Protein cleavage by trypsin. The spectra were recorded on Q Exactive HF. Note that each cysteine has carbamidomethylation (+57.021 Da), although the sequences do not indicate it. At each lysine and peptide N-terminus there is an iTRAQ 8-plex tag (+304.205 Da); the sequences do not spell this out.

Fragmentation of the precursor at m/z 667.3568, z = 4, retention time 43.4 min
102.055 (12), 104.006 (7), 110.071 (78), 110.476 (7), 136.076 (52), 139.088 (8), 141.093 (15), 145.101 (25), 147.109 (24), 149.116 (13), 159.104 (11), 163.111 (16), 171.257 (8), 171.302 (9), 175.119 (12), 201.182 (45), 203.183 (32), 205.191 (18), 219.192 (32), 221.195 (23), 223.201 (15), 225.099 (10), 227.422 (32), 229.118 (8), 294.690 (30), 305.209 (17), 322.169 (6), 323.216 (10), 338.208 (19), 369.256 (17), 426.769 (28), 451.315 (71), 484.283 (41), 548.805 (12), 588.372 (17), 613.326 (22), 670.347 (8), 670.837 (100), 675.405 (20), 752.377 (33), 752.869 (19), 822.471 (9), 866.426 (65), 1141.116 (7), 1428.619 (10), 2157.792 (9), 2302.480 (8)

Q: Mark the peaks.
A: 102.055 = imm. E, 110.071 = imm. H, 136.076 = imm. Y, 229.118 = internal LD, 294.690 = y2 2+, 305.209 = whole tag, 338.208 = y3 2+, 369.256 = b1 2+, 426.769 = b2 2+, 451.315 = y1, 484.283 = b3 2+, 548.805 = b4 2+, 588.372 = y2, 613.326 = b5 2+, 670.837 = b6 2+, 675.405 = y3, 752.377 = b7 2+, 822.471 = y4, 866.426 = b9 2+

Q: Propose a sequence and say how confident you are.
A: KDDEEN[Deamidated]YLDLFSHK
Conf.: very high, 98%

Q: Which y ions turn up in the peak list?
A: y1, y2, y3 and y4.